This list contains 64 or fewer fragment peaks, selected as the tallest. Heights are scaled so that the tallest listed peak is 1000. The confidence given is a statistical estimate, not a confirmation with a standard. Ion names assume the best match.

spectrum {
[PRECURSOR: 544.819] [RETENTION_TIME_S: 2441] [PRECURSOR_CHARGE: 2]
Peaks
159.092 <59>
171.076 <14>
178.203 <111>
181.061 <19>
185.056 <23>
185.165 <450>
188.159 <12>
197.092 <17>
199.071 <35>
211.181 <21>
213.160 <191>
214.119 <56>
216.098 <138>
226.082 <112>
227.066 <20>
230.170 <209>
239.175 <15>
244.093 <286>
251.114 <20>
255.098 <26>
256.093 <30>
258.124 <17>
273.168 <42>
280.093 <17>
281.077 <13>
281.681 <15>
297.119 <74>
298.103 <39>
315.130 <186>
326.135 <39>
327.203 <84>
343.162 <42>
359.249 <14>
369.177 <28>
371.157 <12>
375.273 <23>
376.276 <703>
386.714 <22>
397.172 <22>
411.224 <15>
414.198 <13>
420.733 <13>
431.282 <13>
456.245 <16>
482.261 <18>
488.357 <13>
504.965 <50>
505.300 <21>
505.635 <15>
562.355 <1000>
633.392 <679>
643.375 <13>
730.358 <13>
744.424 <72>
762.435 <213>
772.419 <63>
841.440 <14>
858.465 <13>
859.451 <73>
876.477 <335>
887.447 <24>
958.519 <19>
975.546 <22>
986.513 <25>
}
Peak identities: 376.276 y1 +K[+229.1629]; 562.355 y2 +W; 633.392 y3 +A; 762.435 y4 +E; 876.477 y5 +N; 975.546 y6 +V; 213.160 b2 +LV; 327.203 b3 +N; 456.245 b4 +E; 359.249 y1-NH3; 744.424 y4-H2O; 858.465 y5-H2O; 859.451 y5-NH3; 958.519 y6-NH3; 185.165 a2; 214.119 VN internal; 216.098 NE-CO internal; 226.082 NE-H2O internal; 244.093 NE internal; 258.124 AW internal; 297.119 NEA-H2O internal; 315.130 NEA internal; 343.162 VNE internal; 414.198 VNEA internal; 159.092 imm(W); 230.170 cleaved tag
Ranking:
  LVNEAWK[+229.1629] (99%)
PTMs: a TMT 6/10/11-plex tag on K7
Matched intensity: 84%
Backbone bonds with an ion: 6 of 6
From protein: Transcription factor A, mitochondrial (Tfam, P40630)
Protein's organism: Mus musculus
Precursor neutral mass: 1087.623 Da
Order not shown by the fragments: none

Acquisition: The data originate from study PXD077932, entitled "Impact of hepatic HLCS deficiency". Source species: Mus musculus. Proteins were digested with trypsin. Fragmentation by HCD; spectra measured on Orbitrap Fusion Lumos.